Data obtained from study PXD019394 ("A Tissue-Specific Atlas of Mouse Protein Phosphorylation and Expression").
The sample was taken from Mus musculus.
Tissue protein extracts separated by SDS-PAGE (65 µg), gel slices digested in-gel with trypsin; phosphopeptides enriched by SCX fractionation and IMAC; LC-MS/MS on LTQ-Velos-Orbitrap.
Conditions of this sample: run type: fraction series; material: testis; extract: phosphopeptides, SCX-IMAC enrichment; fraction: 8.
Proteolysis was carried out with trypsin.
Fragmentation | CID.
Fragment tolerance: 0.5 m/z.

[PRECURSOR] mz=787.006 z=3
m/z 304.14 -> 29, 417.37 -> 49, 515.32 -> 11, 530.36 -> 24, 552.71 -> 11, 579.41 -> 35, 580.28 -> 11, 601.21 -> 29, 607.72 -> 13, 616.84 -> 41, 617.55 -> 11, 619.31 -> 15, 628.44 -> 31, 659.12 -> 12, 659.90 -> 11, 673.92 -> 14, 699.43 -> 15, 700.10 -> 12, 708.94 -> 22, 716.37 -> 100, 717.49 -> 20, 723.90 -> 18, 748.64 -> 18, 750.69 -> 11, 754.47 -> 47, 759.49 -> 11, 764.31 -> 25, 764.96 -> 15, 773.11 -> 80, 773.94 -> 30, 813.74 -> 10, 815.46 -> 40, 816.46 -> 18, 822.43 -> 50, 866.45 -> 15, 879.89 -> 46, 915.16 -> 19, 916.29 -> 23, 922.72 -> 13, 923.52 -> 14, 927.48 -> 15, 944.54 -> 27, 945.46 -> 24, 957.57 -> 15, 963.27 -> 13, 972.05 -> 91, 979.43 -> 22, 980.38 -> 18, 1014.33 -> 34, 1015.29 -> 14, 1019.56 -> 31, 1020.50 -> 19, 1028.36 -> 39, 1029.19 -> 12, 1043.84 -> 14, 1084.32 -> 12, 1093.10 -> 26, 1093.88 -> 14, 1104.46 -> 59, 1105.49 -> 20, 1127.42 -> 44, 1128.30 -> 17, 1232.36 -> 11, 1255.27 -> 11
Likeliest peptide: SNDRNS[Phospho]MEIQC[Carbamidomethyl]EVDALLER [favoured]; or S[Phospho]NDRNSMEIQC[Carbamidomethyl]EVDALLER [outside chance]
Source protein: Kinesin-like protein KIF23 (Kif23, E9Q5G3); Position in protein: 155-173
Fragment matches (top candidate): 304.14 is y2, 417.37 is y3, 515.32 is b9-H3PO4^2, 530.36 is y4, 552.71 is y9^2, 579.41 is b10-H3PO4^2, 616.84 is y10^2, 619.31 is b10-H2O^2, 628.44 is b10^2, 699.43 is b11-H2O^2 or y6-NH3, 716.37 is y6, 717.49 is y6 M+1, 723.90 is b12-H3PO4^2, 754.47 is precursor-H3PO4^3, 773.11 is b12^2, 815.46 is y7, 816.46 is y7 M+1, 822.43 is b13^2, 866.45 is b15-H3PO4^2, 879.89 is b14^2, 916.29 is b8-H3PO4, 927.48 is y8-NH3, 944.54 is y8, 972.05 is b16^2, 979.43 is b17-H3PO4^2, 1014.33 is b8, 1015.29 is b8 M+1, 1019.56 is b17-H2O^2, 1028.36 is b17^2, 1093.10 is b18^2, 1104.46 is y9, 1105.49 is y9 M+1, 1127.42 is b9, 1128.30 is b9 M+1